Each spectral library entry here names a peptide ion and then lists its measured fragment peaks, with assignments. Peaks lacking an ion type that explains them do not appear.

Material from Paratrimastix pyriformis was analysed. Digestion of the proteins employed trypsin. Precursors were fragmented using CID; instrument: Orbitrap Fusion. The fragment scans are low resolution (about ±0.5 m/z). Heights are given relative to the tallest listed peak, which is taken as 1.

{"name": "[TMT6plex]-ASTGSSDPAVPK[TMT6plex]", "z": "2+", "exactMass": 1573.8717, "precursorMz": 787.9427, "ions": [[301.28,0.027,"b1"],[376.34,0.031,"y1"],[388.23,0.015,"b2"],[473.38,0.751,"y2"],[474.27,0.031,"y2 isotope"],[572.37,0.048,"y3"],[633.29,0.033,"b5"],[720.38,0.031,"b6"],[740.53,0.761,"y5"],[778.89,0.049,"precursor-H2O 2+"],[817.34,0.033,"b7-H2O"],[835.43,1.000,"b7"],[1003.71,0.099,"b9"],[1074.60,0.050,"a10"],[1102.71,0.395,"b10"],[1103.56,0.071,"b10 isotope"]]}
Posterior probability: 0.99

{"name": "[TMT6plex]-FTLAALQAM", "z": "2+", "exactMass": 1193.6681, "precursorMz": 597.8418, "ions": [[221.16,0.340,"y2"],[331.12,0.090,"y3-H2O"],[349.16,0.369,"y3"],[462.17,0.213,"y4"],[533.26,0.155,"y5"],[588.82,0.391,"precursor-H2O 2+"],[591.40,0.088,"b3"],[662.31,0.293,"b4"],[733.41,1.000,"b5"],[846.57,0.882,"b6"],[974.64,0.827,"b7"]]}
Posterior probability: 0.99